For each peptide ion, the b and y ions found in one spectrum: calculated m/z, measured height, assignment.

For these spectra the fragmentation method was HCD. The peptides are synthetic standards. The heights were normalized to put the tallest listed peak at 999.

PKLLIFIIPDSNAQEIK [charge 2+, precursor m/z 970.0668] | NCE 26
(226.155,130) b2 | (260.197,20) y2 | (339.239,120) b3 | (389.239,20) y3 | (452.323,230) b4 | (517.298,20) y4 |
(565.407,430) b5 | (588.335,10) y5 | (702.378,10) y6 | (712.476,280) b6 | (789.410,90) y7 | (825.560,450) b7 |
(840.472,60) b15++ | (897.014,50) b16++ | (904.437,20) y8 | (921.540,20) y16++ | (938.644,689) b8 | (1001.490,999) y9 |
(1035.697,10) b9 | (1114.574,420) y10 | (1150.723,20) b10 | (1227.658,250) y11 | (1374.726,430) y12 | (1487.810,130) y13 |
(1600.895,40) y14 | (1713.979,20) y15

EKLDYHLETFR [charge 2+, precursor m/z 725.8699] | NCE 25
(371.229,500) b3 | (423.235,333) y3 | (486.256,333) b4 | (552.278,500) y4 | (597.301,999) y9++ | (661.349,500) y10++ |
(665.362,500) y5 | (786.378,166) b6 | (802.421,833) y6 | (965.484,833) y7 | (1080.511,833) y8 | (1193.595,833) y9

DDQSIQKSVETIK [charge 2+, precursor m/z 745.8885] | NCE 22
(147.113,230) y1 | (260.197,70) y2 | (359.120,80) b3 | (361.245,160) y3 | (446.152,100) b4 | (490.287,90) y4 |
(565.770,90) b10++ | (566.832,120) y10++ | (616.294,130) b11++ | (630.862,999) y11++ | (676.388,170) y6 | (687.294,70) b6 |
(688.375,569) y12++ | (804.483,110) y7 | (932.541,240) y8 | (1001.490,100) b9 | (1130.532,80) b10 | (1344.664,110) b12

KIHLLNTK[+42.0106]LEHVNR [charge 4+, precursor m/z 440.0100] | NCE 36
(175.119,380) y1 | (242.186,50) b2 | (246.668,20) b4++ | (263.148,310) y4++ | (289.162,380) y2 | (327.670,60) y5++ |
(379.245,400) b3 | (384.212,130) y6++ | (388.230,579) y3 | (469.264,250) y7++ | (492.329,240) b4 | (519.788,140) y8++ |
(525.289,999) y4 | (576.810,60) y9++ | (605.413,20) b5 | (633.352,50) y10++ | (654.332,759) y5 | (767.416,829) y6 |
(820.504,20) b7 | (937.521,210) y7 | (1038.569,30) y8

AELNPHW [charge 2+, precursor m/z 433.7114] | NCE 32
(201.087,629) b2 | (205.097,60) y1 | (277.130,20) y4++ | (314.171,20) b3 | (342.156,829) y2 | (439.209,999) y3 |
(553.252,50) y4 | (666.336,290) y5 | (795.378,70) y6

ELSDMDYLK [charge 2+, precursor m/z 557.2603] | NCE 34
(147.113,360) y1 | (243.134,120) b2 | (260.197,330) y2 | (423.260,310) y3 | (538.287,340) y4 | (669.328,649) y5 |
(784.355,420) y6 | (871.387,999) y7 | (984.471,40) y8

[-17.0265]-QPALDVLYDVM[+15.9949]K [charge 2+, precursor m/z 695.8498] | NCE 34
(147.113,80) y1 | (209.092,140) b2 | (280.129,40) b3 | (294.148,340) y2 | (393.213,420) b4 | (508.240,999) b5 |
(607.309,390) b6 | (671.307,370) y5 | (720.393,320) b7 | (784.391,390) y6 | (883.456,180) b8 | (998.483,230) b9 |
(1182.608,20) y10

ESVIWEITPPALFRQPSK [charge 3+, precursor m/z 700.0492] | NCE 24
(217.082,40) b2 | (316.150,210) b3 | (331.198,10) y3 | (429.234,140) b4 | (522.303,10) y9++ | (570.830,390) y10++ |
(615.314,40) b5 | (621.354,310) y11++ | (677.896,290) y12++ | (742.417,649) y13++ | (744.356,30) b6 | (835.457,999) y14++ |
(857.440,10) b7 | (891.999,250) y15++ | (941.533,30) y16++ | (1043.600,10) y9 | (1140.652,60) y10 | (1241.700,10) y11

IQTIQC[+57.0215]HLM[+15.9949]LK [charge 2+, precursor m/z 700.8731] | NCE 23
(147.113,100) y1 | (242.150,889) b2 | (260.197,180) y2 | (343.198,529) b3 | (456.282,120) b4 | (473.236,100) y7++ |
(580.302,869) y9++ | (644.331,460) y10++ | (817.406,120) y6 | (945.464,549) y7 | (994.514,180) b8 | (1058.549,340) y8 |
(1159.596,999) y9

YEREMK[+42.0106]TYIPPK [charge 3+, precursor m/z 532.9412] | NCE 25
(147.113,40) y1 | (227.655,20) y4++ | (244.166,110) y2 | (293.113,70) b2 | (309.186,10) y5++ | (341.218,999) y3 |
(359.710,50) y6++ | (440.205,350) b6++ | (444.763,50) y7++ | (449.214,20) b3 | (454.302,210) y4 | (490.729,250) b7++ |
(572.261,160) b8++ | (578.257,40) b4 | (617.366,270) y5 | (628.803,100) b9++ | (652.855,310) y10++ | (677.329,40) b10++ |
(709.297,110) b5 | (717.376,250) y11++ | (718.413,490) y6 | (725.855,20) b11++ | (879.403,120) b6 | (888.519,50) y7 |
(980.451,160) b7 | (1143.514,170) b8 | (1256.598,20) b9

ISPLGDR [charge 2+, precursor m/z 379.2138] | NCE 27
(175.119,70) y1 | (201.123,140) b2 | (279.156,999) y5++ | (322.672,60) y6++ | (347.167,240) y3 | (460.251,230) y4 |
(557.304,500) y5 | (644.336,120) y6

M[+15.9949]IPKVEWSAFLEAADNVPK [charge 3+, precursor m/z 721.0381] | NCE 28
(147.113,80) y1 | (244.166,789) y2 | (261.127,260) b2 | (343.234,60) y3 | (457.277,80) y4 | (478.756,90) y9++ |
(494.252,100) b8++ | (529.771,270) b9++ | (552.290,40) y10++ | (572.304,200) y5 | (585.343,30) b5 | (603.305,360) b10++ |
(643.341,450) y6 | (659.847,130) b11++ | (714.378,799) y7 | (724.364,130) y13++ | (759.887,70) b13++ | (795.405,30) b14++ |
(838.420,10) y15++ | (843.421,999) y8 | (852.919,30) b15++ | (900.465,50) b7 | (909.940,40) b16++ | (950.994,120) y17++ |
(956.505,410) y9 | (959.474,170) b17++ | (987.497,80) b8 | (1058.534,539) b9 | (1103.573,150) y10 | (1174.610,40) y11 |
(1205.602,300) b10 | (1261.642,20) y12 | (1318.686,30) b11